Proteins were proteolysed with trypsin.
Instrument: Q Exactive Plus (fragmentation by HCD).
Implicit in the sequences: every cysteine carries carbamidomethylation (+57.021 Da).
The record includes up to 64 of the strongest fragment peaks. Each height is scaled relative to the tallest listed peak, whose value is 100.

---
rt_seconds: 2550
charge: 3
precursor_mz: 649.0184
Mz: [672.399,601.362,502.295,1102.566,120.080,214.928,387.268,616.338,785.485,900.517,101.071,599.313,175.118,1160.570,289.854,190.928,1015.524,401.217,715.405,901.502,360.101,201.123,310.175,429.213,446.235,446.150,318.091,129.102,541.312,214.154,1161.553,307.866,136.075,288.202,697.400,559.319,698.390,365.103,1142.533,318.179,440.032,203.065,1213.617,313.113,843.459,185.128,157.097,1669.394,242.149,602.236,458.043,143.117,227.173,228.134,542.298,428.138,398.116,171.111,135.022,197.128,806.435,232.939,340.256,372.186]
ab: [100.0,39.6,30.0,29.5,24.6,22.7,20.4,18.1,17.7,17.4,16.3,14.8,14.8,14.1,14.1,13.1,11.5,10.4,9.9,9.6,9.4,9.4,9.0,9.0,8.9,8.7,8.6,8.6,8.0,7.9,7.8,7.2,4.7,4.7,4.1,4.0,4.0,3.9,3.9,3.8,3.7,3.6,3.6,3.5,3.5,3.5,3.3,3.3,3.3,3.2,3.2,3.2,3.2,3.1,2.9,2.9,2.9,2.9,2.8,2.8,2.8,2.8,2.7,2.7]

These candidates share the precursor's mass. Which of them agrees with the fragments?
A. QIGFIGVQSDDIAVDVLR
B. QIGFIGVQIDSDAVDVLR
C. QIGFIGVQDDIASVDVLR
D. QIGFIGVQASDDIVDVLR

The answer is A. Matched b and y ions per candidate: 17 for A, 13 for B, 12 for C and 12 for D.

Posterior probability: 0.99
Peak identities: 175.12 [y1], 288.20 [y2], 387.27 [y3], 502.30 [y4], 601.36 [y5], 672.40 [y6], 785.49 [y7], 900.52 [y8], 1015.52 [y9], 1102.57 [y10], 242.15 [b2], 446.24 [b4], 559.32 [b5], 616.34 [b6], 715.41 [b7], 843.46 [b8], 1160.57 [b11], 1213.62 [y11-NH3], 429.21 [b4-NH3], 541.31 [b5-H2O], 542.30 [b5-NH3], 599.31 [b6-NH3], 697.40 [b7-H2O], 698.39 [b7-NH3], 1142.53 [b11-H2O], 101.07 [a1], 214.15 [a2], 129.10 [GV-CO internal], 143.12 [IG-CO internal], 157.10 [GV internal], 171.11 [IG internal], 185.13 [IA internal], 203.07 [SD internal], 228.13 [VQ internal], 318.09 [SDD internal], 318.18 [IGF internal], 372.19 [GVQS internal], 446.15 [QSDD internal], 120.08 [imm F]